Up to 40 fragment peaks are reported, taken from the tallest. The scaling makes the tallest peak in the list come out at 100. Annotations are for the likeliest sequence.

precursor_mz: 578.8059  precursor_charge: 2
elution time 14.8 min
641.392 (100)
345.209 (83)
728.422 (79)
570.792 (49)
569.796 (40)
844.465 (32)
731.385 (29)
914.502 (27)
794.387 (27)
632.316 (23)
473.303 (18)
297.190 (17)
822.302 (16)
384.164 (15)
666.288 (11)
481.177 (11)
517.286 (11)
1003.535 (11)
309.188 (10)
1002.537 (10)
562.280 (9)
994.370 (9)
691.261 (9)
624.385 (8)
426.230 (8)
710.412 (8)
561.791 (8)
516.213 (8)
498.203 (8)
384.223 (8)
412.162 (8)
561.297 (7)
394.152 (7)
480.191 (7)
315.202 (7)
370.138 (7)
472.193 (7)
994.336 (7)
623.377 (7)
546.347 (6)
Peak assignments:
* 641.39 = y6
* 345.21 = y3
* 728.42 = y7
* 569.80 = prec-H2O^2
* 914.50 = y8
* 794.39 = b7-H2O
* 473.30 = y4
* 297.19 = internal-PAK
* 666.29 = b6-H2O
* 710.41 = y7-H2O
* 516.21 = b4
* 498.20 = b4-H2O
* 412.16 = b3-NH3
* 623.38 = y6-H2O
Best hit: QNWSPAKPTK
Reliability: 99%
Other possibilities: none close
Modifications: none
Molecular formula: C52H81N15O15
Calculated monoisotopic mass: 1155.6037 Da
Share of listed intensity explained: 57%
Bonds covered: 5 of 9
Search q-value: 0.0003
Measured neutral mass: 1155.597 Da
Residues the ladder does not order: Q1-N2, P5-A6, P8-K10

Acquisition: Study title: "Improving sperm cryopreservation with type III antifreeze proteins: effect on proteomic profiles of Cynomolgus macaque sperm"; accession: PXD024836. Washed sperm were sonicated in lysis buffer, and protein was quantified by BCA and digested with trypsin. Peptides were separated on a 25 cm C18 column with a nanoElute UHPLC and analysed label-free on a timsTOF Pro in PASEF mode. The sample: organism: Macaca fascicularis; material: sperm. The proteins underwent trypsin digestion. Mass spectrometer: timsTOF Pro.